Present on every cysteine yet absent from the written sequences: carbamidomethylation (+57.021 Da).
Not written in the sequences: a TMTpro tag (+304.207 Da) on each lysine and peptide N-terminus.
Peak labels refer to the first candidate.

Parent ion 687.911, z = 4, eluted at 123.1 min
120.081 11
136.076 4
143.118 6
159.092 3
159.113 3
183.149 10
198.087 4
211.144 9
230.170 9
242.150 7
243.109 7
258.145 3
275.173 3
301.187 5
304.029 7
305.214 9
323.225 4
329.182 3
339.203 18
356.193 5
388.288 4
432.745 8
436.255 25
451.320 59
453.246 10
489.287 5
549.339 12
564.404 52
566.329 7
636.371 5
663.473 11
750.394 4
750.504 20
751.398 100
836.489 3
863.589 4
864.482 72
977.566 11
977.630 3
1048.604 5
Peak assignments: {"y1": 451.320, "y2": 564.404, "y3": 663.473, "y4": 750.504, "y5": 863.589, "y6": 977.630, "b1": 436.255, "b2": 549.339, "b3": 636.371, "b4": 751.398, "b5": 864.482, "b6": 977.566, "b7": 1048.604, "a5": 836.489, "internal-PL-CO": 183.149, "internal-PL": 211.144, "internal-IQ": 242.150, "internal-QN": 243.109, "internal-SGI": 258.145, "internal-IASG": 329.182, "internal-IQP": 339.203, "internal-LQN": 356.193, "internal-PLQN": 453.246, "internal-PLQNL": 566.329, "intact tag": 305.214}
Candidate: MISDLIASGIQPLQNLSVLK [almost certain, 99%]
Elemental formula: C111[13C]14H216N26[15N]4O35S
Matched intensity: 85%
Bonds covered: 13 of 19
Protein match: Maleylacetoacetate isomerase (Gstz1, P57113)
Location: 101-120
Taxon: Rattus norvegicus
Neutral mass: 2747.615 Da
Order not shown by the fragments: S8-Q14

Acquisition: The sample under study is from Rattus norvegicus. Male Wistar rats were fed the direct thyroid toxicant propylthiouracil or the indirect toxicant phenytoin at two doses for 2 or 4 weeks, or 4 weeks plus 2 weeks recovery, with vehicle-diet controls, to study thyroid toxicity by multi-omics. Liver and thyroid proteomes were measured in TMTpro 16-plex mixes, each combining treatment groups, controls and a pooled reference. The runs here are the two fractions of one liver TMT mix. Recorded for this sample: strain: Wistar (RjHan:WI), male; material: liver; fraction: 1. The protease used was trypsin. Instrument and fragmentation method: Q Exactive HF, HCD.